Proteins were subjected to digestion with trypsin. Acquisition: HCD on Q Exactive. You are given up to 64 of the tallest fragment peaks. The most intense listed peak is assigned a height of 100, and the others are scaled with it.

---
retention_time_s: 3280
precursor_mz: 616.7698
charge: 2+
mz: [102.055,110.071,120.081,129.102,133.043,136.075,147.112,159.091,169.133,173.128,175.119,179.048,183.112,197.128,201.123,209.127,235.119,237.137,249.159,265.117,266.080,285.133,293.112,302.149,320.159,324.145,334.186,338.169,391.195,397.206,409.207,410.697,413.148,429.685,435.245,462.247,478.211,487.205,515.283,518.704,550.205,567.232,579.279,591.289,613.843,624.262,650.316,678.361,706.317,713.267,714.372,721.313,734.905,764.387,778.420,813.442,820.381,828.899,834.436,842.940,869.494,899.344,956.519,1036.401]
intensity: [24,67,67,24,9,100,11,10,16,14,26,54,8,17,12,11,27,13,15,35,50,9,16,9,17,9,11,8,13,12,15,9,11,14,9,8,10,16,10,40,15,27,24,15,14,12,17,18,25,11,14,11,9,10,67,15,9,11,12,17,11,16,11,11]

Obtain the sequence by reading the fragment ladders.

The precursor m/z of 616.7698 at charge 2+ translates to a neutral mass of 1231.525 Da.

From a start of water plus a proton (19.018), the y ions read from the C-terminal end:
y1 179.048: +160.030 = C(+57.02)
y2 266.080: +87.032 = S
y3 413.148: +147.068 = F
y4 550.205: +137.057 = H
y5 713.267: +163.062 = Y
y6 899.344: +186.077 = W
y7 1036.401: +137.057 = H
End of the y ladder to MH+: 196.13 = a gap that may be P + V (this step gives no order)

b ions in order from the N-terminus, measured from a proton (1.007):
b2 197.128: +196.121 = a gap that may be P + V (this step gives no order)
b3 334.186: +137.058 = H
b? 820.381: +486.195 = a gap, not read here
From the end of the b ladder to the whole peptide (MH+, less water): 394.14 = a gap, not read here

Putting the steps together: <196.121>HWYHFSC[Carbamidomethyl]. This is not a full sequence.

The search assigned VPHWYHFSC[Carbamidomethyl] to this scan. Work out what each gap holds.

- VP: calculated 196.121, observed 196.121
The whole peptide comes to 1231.523 Da, against 1231.525 measured.

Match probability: 99%
Peak identities:
110.071  immonium H
120.081  immonium F
133.043  immonium C(cam)
136.075  immonium Y
159.091  immonium W
169.133  a2
179.048  y1
197.128  b2
235.119  internal PH
266.080  y2
285.133  internal HF
324.145  internal HW
334.186  b3
410.697  b6++
413.148  y3
487.205  internal HWY
518.704  y7++
550.205  y4
567.232  y8++
624.262  internal HWYH
713.267  y5
721.313  internal PHWYH
820.381  b6
899.344  y6
1036.401  y7